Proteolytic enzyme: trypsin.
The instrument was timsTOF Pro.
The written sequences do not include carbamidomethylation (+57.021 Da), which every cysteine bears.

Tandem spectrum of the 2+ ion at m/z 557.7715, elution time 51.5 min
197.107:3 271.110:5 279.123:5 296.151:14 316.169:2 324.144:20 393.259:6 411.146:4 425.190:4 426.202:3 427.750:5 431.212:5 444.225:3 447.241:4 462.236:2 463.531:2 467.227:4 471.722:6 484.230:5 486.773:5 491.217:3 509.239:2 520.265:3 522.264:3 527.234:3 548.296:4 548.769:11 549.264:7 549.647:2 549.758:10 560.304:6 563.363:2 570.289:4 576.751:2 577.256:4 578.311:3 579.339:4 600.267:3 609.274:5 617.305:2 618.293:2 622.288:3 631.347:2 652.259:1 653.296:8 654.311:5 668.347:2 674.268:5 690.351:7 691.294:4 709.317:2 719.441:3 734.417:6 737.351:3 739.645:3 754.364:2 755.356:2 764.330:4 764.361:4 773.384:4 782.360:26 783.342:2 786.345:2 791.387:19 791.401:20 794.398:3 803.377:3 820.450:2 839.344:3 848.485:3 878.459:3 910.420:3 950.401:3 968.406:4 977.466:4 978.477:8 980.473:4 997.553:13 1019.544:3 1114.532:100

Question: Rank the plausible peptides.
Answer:
#1 HWTLDEWK, 0.99

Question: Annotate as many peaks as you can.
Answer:
| m/z | ion |
|---|---|
| 296.15 | a2 |
| 316.17 | y2-NH3 |
| 324.14 | b2 |
| 425.19 | b3 |
| 444.23 | y3-H2O |
| 462.24 | y3 |
| 520.27 | b4-H2O |
| 548.77 | p-H2O 2+ |
| 549.26 | p-NH3 2+ |
| 577.26 | y4 |
| 653.30 | b5 |
| 690.35 | y5 |
| 764.33 | b6-H2O |
| 773.38 | y6-H2O |
| 791.39 | y6 |
| 950.40 | b7-H2O |
| 968.41 | b7 |
| 977.47 | y7 |

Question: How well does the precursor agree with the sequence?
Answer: Calculated m/z: 557.7694; error: +3.7 ppm.